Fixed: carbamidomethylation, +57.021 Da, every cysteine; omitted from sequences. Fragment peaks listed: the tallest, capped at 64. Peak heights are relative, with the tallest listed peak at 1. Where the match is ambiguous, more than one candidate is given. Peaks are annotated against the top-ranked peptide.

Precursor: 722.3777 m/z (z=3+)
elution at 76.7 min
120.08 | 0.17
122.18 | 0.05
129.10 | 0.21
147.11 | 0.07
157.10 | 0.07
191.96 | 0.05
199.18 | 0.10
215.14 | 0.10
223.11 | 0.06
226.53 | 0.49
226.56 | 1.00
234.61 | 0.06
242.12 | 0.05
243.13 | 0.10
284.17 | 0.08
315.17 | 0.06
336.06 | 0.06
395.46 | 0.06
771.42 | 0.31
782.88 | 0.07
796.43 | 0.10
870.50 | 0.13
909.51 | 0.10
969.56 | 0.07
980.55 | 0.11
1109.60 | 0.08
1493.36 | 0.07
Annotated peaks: 147.11: y1, 284.17: y2, 796.43: y7, 909.51: y8, 980.55: y9, 1109.60: y10, 157.10: b2, 782.88: y14-17^2+, 129.10: a2, 315.17: internal LSN
ID: GVLSNLTDQQEAIEAAIQHK, probability 90%
Modified residues: none | Formula: C92H153N27O33 | Precursor error: -0.5 ppm | Bond coverage: 7 of 19 | Stretches of unproven order: G1-V2, L3-Q10, E14-Q18

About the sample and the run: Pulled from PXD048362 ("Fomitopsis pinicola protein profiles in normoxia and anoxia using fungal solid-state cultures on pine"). Derived from Fomitopsis pinicola. Proteolysis: trypsin. Data acquired on Orbitrap Exploris 480.